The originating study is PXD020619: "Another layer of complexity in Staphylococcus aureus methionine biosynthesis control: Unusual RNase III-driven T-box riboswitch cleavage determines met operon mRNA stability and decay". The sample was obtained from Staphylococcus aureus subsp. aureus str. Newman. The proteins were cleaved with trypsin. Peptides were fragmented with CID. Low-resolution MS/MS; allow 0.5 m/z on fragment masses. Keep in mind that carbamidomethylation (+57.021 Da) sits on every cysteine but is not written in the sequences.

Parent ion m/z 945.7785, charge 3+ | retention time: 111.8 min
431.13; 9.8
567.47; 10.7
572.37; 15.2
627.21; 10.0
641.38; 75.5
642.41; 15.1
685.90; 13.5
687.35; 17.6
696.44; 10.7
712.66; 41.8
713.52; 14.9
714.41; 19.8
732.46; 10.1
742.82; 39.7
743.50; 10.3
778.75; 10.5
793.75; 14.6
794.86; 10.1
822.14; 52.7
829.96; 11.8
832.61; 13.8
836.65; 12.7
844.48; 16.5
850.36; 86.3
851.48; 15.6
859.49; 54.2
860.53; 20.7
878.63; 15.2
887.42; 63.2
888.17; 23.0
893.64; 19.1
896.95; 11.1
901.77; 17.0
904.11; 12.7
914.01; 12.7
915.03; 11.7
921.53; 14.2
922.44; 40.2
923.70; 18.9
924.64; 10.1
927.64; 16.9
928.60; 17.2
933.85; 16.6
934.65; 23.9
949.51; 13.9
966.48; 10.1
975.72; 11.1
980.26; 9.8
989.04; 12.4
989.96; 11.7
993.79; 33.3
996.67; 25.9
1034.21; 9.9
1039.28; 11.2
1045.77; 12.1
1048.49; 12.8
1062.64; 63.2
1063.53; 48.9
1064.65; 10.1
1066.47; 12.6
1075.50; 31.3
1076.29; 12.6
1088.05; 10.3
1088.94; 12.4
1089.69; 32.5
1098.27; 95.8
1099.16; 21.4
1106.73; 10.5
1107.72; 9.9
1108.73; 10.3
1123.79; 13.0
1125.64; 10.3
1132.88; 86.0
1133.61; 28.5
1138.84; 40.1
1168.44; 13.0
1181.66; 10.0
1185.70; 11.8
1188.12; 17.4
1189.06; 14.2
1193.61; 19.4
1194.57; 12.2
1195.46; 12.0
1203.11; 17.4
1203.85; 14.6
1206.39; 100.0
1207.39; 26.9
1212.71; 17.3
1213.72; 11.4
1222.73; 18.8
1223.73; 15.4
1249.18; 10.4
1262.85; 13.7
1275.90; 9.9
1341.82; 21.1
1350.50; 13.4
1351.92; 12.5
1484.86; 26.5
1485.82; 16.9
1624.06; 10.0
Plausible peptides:
1. ASEHFDYVLMSAGGGTSEHFAPLFEK[+8.0142] (prob. 0.99)
Mods: a heavy SILAC label on K26
Elemental formula: C122[13C]6H183N29[15N]2O40S
Precursor error: +1.2 ppm
Share of listed intensity explained: 53%
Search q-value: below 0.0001
From protein: Aspartate-semialdehyde dehydrogenase (asd, A0A0H3KGC8)
Residues: 61-86
Fragment assignments: y5 (641.38), y6 (712.66), y7 (859.49), y8 (996.67), y9 (1125.64), y10 (1212.71), y13++ (714.41), y14 (1484.86), y14++ (742.82), y15++ (778.75), y16++ (822.14), y17++ (887.42), y19++ (993.79), y20++ (1075.50), y21++ (1132.88), y22++ (1206.39), y25+++ (922.44), b5 (572.37), b6 (687.35), b8 (949.51), b10 (1193.61), b19++ (989.04), b21++ (1098.27), b23++ (1203.11), b7 or y23+++ (850.36), b9 or b20++ (1062.64), y5 M+1 (642.41), y6 M+1 (713.52), y7 M+1 (860.53), b10 M+1 (1194.57), y10 M+1 (1213.72), y14 M+1 (1485.82)